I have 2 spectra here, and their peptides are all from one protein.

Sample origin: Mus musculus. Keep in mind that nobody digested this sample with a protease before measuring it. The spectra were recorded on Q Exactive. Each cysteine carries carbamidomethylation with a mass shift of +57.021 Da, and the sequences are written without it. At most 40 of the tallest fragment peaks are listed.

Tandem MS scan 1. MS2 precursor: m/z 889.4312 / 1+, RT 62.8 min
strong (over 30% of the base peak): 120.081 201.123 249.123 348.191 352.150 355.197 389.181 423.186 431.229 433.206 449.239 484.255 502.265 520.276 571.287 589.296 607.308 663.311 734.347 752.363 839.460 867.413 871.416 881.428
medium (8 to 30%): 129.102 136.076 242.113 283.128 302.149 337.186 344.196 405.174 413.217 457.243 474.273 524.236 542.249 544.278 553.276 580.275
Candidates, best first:
1. SLFTASYT | firm
Fragment annotation:
y(2)	283.128
y(5)	542.249
b(2)	201.123
b(3)	348.191
b(4)	449.239
b(5)	520.276
b(6)	607.308
y(3)-H2O	352.150
y(4)-H2O	423.186
y(5)-H2O	524.236
b(4)-H2O	431.229
b(5)-H2O	502.265
b(6)-H2O	589.296
b(7)-H2O	752.363
prec-H2O	871.416
int. FT	249.123
imm(F)	120.081
imm(Y)	136.076

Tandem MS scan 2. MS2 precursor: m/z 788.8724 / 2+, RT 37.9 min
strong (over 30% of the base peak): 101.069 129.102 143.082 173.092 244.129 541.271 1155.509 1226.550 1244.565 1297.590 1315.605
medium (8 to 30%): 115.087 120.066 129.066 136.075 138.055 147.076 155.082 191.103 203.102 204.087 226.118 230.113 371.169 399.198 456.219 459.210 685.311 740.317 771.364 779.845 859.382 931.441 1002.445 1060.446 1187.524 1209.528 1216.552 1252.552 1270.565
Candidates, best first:
1. AAQGQYVHTGSSGAAAT | firm
Fragment annotation:
y(1)	120.066
y(2)	191.103
y(10)	859.382
b(2)	143.082
b(5)	456.219
b(13)	1244.565
b(14)	1315.605
y(2)-H2O	173.092
y(3)-H2O	244.129
b(13)-H2O	1226.550
b(14)-H2O	1297.590
b(15)-NH3++	685.311
a(2)	115.087
int. GA	129.066
imm(Y)	136.075

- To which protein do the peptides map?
  Fructose-bisphosphate aldolase B (Aldob, Q91Y97).

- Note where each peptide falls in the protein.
  AAQGQYVHTGSSGAAAT (338-354), SLFTASYT (356-363).

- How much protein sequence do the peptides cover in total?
  That is 25 of 364 residues, so 7%.